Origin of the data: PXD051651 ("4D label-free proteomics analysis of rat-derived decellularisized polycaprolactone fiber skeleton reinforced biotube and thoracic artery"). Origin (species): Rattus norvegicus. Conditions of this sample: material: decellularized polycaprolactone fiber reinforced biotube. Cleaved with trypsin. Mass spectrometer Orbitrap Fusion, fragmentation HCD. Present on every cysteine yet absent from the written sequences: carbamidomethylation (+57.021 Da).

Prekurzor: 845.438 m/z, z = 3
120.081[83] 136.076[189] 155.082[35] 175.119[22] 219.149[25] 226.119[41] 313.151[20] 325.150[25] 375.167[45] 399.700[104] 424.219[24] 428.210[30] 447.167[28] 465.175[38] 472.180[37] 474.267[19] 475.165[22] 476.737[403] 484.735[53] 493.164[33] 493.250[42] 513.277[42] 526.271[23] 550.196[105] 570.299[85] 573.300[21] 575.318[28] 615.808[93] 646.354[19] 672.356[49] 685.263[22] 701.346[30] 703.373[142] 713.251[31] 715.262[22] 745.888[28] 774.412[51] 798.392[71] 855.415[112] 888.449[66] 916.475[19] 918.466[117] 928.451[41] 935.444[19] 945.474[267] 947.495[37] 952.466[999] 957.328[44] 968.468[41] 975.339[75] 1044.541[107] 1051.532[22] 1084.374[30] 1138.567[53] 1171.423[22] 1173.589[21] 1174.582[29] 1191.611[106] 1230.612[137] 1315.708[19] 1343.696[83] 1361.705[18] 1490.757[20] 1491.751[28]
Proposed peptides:
* SSRPLTFEPSAGIFVGNAGATGLER - 99%
From protein: Collagen alpha-1(XV) chain (Col15a1, A6IJD5) | Position in protein: 190-214 | Taxon: Rattus norvegicus | Order taken from the database: S1-E8, P9-A11, G22-E24
Ions assigned: 120.081 immonium F, 175.119 y1, 313.151 PSAG internal, 474.267 y4, 573.300 PSAGIF internal, 575.318 y5, 615.808 b12(2+), 646.354 y6, 672.356 b13(2+), 703.373 y7, 745.888 b14(2+), 774.412 y8, 888.449 y9, 916.475 b18(2+), 918.466 b8, 928.451 y10-NH3, 945.474 y10, 1044.541 y11, 1173.589 b11, 1174.582 y12-NH3, 1191.611 y12, 1230.612 b12, 1315.708 a13, 1343.696 b13, 1361.705 y14, 1490.757 b14, 1491.751 b14+i